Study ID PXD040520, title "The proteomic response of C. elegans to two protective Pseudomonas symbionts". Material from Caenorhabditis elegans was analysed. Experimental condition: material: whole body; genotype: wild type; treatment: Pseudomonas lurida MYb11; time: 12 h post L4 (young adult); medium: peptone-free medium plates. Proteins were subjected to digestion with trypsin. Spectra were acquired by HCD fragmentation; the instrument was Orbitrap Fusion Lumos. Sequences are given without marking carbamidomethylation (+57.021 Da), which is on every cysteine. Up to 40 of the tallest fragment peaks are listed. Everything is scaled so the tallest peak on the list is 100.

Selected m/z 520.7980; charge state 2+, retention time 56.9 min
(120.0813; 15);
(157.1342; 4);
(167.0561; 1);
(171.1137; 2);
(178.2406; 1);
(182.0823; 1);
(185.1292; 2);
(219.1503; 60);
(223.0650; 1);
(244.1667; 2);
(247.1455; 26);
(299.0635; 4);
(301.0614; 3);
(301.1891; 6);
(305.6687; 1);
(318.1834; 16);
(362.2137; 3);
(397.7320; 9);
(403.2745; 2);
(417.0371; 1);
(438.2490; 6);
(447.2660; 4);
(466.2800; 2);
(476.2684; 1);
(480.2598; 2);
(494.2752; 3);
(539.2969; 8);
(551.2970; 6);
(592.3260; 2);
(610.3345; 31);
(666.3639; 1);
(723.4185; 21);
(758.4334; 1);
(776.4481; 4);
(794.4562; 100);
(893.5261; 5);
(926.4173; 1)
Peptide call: FVAIATHGPK, confident
Modified residues: none
Calculated mass: 1039.5815 Da
Error: -0.0 ppm
Intensity explained: 91%
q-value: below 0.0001
Taxon: Caenorhabditis elegans
Residues whose order the peaks leave open: P9-K10
Annotation:
(120.0813; 15) immonium F;
(157.1342; 4) int AI-CO;
(167.0561; 1) unassigned;
(171.1137; 2) int VA;
(178.2406; 1) unassigned;
(182.0823; 1) unassigned;
(185.1292; 2) int AI;
(219.1503; 60) a2;
(223.0650; 1) unassigned;
(244.1667; 2) y2;
(247.1455; 26) b2;
(299.0635; 4) unassigned;
(301.0614; 3) unassigned;
(301.1891; 6) y3;
(305.6687; 1) y6(2+);
(318.1834; 16) b3;
(362.2137; 3) y7(2+);
(397.7320; 9) y8(2+);
(403.2745; 2) unassigned;
(417.0371; 1) unassigned;
(438.2490; 6) y4;
(447.2660; 4) y9(2+);
(466.2800; 2) unassigned;
(476.2684; 1) unassigned;
(480.2598; 2) unassigned;
(494.2752; 3) unassigned;
(539.2969; 8) y5;
(551.2970; 6) unassigned;
(592.3260; 2) y6-H2O;
(610.3345; 31) y6;
(666.3639; 1) unassigned;
(723.4185; 21) y7;
(758.4334; 1) unassigned;
(776.4481; 4) y8-H2O;
(794.4562; 100) y8;
(893.5261; 5) y9;
(926.4173; 1) unassigned